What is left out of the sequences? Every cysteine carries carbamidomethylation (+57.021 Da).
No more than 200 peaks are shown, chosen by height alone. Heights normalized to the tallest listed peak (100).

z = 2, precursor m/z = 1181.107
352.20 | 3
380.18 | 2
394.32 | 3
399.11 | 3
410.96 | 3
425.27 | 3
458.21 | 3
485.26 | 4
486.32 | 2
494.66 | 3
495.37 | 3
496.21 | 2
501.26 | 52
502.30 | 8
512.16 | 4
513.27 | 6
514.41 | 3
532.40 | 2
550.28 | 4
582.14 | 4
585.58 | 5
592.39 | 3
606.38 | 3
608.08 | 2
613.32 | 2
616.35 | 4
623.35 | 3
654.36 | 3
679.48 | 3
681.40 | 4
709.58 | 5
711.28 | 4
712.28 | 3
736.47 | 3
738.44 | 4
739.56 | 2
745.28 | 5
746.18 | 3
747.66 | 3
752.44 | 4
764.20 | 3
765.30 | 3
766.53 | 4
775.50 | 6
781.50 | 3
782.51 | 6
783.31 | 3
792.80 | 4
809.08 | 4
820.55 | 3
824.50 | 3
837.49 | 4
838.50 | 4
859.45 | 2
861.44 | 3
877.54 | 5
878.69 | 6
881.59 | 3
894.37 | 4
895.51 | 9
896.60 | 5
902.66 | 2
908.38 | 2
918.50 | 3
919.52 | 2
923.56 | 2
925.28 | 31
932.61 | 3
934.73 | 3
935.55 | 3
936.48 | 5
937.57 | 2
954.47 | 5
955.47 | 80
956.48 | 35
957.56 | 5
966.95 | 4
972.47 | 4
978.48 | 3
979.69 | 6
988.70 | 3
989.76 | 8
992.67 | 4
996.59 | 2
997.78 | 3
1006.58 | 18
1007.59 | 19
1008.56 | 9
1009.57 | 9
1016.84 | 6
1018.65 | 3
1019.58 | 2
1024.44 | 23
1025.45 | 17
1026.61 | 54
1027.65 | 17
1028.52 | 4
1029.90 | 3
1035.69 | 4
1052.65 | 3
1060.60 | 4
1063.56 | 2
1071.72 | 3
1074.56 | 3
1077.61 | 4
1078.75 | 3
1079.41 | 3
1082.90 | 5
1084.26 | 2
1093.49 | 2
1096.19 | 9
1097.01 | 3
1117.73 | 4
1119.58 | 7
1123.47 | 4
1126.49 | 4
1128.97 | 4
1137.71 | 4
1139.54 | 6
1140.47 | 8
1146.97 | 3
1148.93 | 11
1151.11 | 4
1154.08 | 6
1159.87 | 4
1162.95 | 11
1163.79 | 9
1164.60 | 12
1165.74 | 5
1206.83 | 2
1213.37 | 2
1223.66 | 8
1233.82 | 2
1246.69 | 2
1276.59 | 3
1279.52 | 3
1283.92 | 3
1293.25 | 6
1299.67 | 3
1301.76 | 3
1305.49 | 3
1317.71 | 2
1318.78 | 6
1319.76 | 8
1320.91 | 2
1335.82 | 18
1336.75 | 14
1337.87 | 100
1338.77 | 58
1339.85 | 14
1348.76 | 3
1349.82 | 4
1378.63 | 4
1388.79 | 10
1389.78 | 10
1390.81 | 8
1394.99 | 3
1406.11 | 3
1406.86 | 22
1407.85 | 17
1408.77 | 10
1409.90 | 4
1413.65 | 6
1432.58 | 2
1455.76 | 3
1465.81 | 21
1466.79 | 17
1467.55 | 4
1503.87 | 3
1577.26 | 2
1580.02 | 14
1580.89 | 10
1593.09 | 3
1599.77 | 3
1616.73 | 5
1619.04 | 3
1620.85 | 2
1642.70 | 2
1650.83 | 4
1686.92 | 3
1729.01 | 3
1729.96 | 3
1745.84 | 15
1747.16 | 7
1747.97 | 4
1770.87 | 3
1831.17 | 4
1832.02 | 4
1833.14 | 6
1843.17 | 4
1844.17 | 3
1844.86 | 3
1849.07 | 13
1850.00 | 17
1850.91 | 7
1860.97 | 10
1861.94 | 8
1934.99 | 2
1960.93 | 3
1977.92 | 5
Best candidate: GLAAAEPTANGAPTLAPLEDPGATR
Probability: 99%
PTMs: none
Calculated mass: 2360.1972 Da
Explained intensity: 57%
Bonds covered: 12 of 24
Protein's organism: Canis lupus
Matched peaks: 495.37: b6-18, 501.26: y5, 502.30: y5 isotope, 513.27: b6, 514.41: b6 isotope, 592.39: b7-18, 616.35: y6, 782.51: b9, 925.28: y19^2+, 936.48: b11-17, 955.47: y9, 956.48: y9 isotope, 1006.58: b12-18, 1007.59: b12-17, 1008.56: b12-17 isotope, 1024.44: b12, 1025.45: b12 isotope, 1026.61: y10, 1027.65: y10 isotope, 1096.19: y23^2+, 1139.54: y11, 1318.78: b15-17, 1319.76: y13-18, 1320.91: y13-18 isotope, 1335.82: b15, 1336.75: b15 isotope, 1337.87: y13, 1338.77: y13 isotope, 1388.79: b16-18, 1389.78: b16-17, 1406.86: b16, 1407.85: b16 isotope, 1465.81: y15, 1466.79: y15 isotope, 1503.87: b17, 1580.02: y16, 1580.89: y16 isotope, 1650.83: y17, 1729.01: b19-17, 1729.96: b19-17 isotope, 1745.84: b19, 1849.07: y19, 1850.00: y19 isotope, 1860.97: b20, 1861.94: b20 isotope

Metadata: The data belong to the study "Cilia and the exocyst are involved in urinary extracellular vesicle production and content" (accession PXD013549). Sampled organism(s): Canis lupus familiaris. For digestion, trypsin was used. MS instrument: LTQ Orbitrap Elite. Fragment tolerance: 0.5 m/z.